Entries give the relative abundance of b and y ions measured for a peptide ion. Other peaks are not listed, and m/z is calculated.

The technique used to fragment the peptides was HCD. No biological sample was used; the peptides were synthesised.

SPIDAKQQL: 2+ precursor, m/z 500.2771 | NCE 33
132.102 220 y1+
185.092 829 b2+
260.160 30 y2+
298.176 170 b3+
388.219 160 y3+
413.203 200 b4+
456.761 569 y8++
484.240 180 b5+
516.314 290 y4+
587.351 350 y5+
612.335 70 b6+
702.378 999 y6+
740.394 160 b7+
815.462 480 y7+
868.452 90 b8+

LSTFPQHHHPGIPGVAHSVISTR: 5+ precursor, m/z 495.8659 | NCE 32
175.119 50 y1+
201.123 120 b2+
276.167 10 y2+
363.199 100 y3+
375.212 150 y11+++
400.225 190 y7++
435.743 90 y8++
464.265 120 y14+++
476.283 230 y4+
485.277 40 y9++
509.951 20 y15+++
513.788 120 y10++
543.267 20 b9++
555.638 30 y16+++
562.315 999 y11++
575.351 190 y5+
601.324 80 y17+++
618.857 40 y12++
620.305 120 b11++
644.010 20 y18+++
647.367 40 y13++
662.383 519 y6+
676.361 330 y19+++
676.847 20 b12++
695.894 200 y14++
725.384 60 y20+++
753.884 10 b14++
764.423 60 y15++
799.442 180 y7+
832.953 20 y16++
870.479 120 y8+
901.482 10 y17++
948.469 20 b8+
969.548 10 y9+
1026.569 40 y10+
1123.622 130 y11+
1239.602 10 b11+
1390.780 20 y14+

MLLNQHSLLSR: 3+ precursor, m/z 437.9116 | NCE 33
175.119 666 y1+
245.132 333 b2+
262.151 95 y2+
356.709 238 y6++
358.216 238 b3+
375.235 238 y3+
420.738 95 y7++
477.759 476 y8++
488.319 285 y4+
525.792 143 b9++
534.301 476 y9++
575.351 999 y5+
590.844 190 y10++
712.410 714 y6+
840.469 333 y7+
937.492 48 b8+
954.512 285 y8+

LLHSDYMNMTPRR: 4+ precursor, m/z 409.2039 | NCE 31
175.119 270 y1+
214.640 40 y3++
227.175 20 b2+
265.164 50 y4++
283.650 60 b5++
330.684 150 y5++
364.234 100 b3+
387.706 999 y6++
428.273 100 y3+
451.266 30 b4+
453.226 539 y7++
469.880 280 y11+++
507.575 50 y12+++
529.320 70 y4+
534.758 230 y8++
566.293 200 b5+
592.271 90 y9++
635.787 460 y10++
660.361 20 y5+
704.316 30 y11++
729.357 160 b6+
774.404 10 y6+

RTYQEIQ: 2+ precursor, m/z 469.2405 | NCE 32
147.076 450 y1+
258.156 20 b2+
260.160 60 y2+
275.143 20 b4++
421.219 90 b3+
549.278 190 b4+
678.321 999 b5+
791.405 160 b6+